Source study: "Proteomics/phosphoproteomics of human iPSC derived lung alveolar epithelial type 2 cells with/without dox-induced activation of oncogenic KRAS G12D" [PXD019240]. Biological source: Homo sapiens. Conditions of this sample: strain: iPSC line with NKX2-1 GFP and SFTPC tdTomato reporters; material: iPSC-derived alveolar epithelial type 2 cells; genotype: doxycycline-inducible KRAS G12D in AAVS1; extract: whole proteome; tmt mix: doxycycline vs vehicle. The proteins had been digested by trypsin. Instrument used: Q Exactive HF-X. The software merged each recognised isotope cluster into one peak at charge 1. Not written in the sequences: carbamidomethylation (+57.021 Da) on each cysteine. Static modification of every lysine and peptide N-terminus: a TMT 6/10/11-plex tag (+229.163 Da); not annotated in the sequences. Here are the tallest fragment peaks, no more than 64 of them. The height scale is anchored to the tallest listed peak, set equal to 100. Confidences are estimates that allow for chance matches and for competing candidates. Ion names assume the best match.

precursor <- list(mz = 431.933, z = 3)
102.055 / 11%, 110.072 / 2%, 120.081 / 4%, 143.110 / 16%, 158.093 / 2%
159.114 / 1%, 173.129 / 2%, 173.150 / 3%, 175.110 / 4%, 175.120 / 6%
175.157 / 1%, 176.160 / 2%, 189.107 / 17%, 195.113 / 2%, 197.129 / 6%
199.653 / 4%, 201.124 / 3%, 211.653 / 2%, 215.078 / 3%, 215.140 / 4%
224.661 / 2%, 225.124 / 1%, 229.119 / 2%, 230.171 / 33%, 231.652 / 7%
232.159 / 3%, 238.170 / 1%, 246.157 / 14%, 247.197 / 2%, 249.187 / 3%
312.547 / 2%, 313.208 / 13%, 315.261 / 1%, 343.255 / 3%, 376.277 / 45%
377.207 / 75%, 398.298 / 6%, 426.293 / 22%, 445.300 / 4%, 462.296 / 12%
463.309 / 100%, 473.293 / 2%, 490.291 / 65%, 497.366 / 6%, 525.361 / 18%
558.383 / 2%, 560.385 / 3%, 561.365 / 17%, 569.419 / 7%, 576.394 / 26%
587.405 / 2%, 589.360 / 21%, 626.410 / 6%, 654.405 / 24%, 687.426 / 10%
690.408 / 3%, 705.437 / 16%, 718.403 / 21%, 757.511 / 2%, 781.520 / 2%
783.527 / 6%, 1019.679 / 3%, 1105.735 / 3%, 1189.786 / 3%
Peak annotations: 102.055 -> imm E, 173.129 -> int LS-CO, 201.124 -> int LS, 229.119 -> int VE, 230.171 -> intact tag, 232.159 -> y2(2+), 376.277 -> y1, 377.207 -> b1, 426.293 -> b2-CH4SO, 445.300 -> y2-H2O, 462.296 -> a2, 463.309 -> y2, 490.291 -> b2, 525.361 -> b3-CH4SO, 558.383 -> y3-H2O, 561.365 -> a3, 576.394 -> y3, 589.360 -> b3, 654.405 -> b4-CH4SO, 687.426 -> y4-H2O, 690.408 -> a4, 705.437 -> y4, 718.403 -> b4
Call: M[Oxidation]LVELSK (0.98)
PTMs: oxidation on M1; Formula: C52[13C]8H106N10[15N]2O16S; Calculated monoisotopic mass: 1292.7780 Da; Share of listed intensity explained: 75%; Protein: T-complex protein 1 subunit delta (CCT4, P50991); Precursor neutral mass: 1292.777 Da; Order not shown by the fragments: none